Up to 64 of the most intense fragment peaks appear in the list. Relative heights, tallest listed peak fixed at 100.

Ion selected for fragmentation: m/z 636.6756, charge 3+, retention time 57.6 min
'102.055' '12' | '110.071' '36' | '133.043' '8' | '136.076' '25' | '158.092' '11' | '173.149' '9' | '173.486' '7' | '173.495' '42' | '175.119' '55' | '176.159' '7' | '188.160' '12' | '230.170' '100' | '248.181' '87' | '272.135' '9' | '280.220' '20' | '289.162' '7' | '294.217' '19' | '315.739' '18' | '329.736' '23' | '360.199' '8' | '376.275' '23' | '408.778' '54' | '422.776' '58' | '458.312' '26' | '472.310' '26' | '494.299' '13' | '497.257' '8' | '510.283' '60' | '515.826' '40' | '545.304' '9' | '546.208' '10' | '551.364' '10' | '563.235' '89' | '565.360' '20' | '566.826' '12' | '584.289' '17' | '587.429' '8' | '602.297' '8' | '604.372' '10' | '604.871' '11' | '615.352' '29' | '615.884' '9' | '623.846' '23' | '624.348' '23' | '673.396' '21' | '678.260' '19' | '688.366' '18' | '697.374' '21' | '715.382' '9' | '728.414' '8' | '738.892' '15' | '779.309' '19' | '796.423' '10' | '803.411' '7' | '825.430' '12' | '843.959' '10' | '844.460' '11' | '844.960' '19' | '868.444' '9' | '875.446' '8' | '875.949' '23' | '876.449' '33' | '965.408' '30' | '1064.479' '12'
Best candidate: [+229.1629]-K[+229.1629]AWVSVTN[+0.9840]NC[+57.0215]NR
Confidence in the match: 0.99
Mods: a TMT 6/10/11-plex tag on the N-terminus, a TMT 6/10/11-plex tag on K1, deamidation on N8 and carbamidomethylation on C10 | Error: -2.1 ppm | Share of listed intensity explained: 42% | Order taken from the database: N9-C10
Fragment matches:
- 230.170: whole tag
- 563.235: y4
- 422.776: b3²⁺
- 175.119: y1
- 515.826: b5²⁺
- 965.408: y8
- 472.310: b4²⁺
- 329.736: b2²⁺
- 673.396: b8²⁺
- 565.360: b6²⁺
- 294.217: b1²⁺
- 678.260: y5
- 779.309: y6
- 1064.479: y9
- 158.092: y1-NH3
- 546.208: y4-NH3
- 615.884: b7²⁺
- 272.135: y2-NH3
- 133.043: immonium C(cam)
- 587.429: b1
- 289.162: y2

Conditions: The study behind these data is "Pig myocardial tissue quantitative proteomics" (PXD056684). The sample was prepared from Sus scrofa domesticus. Recorded for this sample: strain: Large White; material: myocardial tissue. Proteins were proteolysed with trypsin. MS/MS on Orbitrap Fusion, fragmentation by HCD.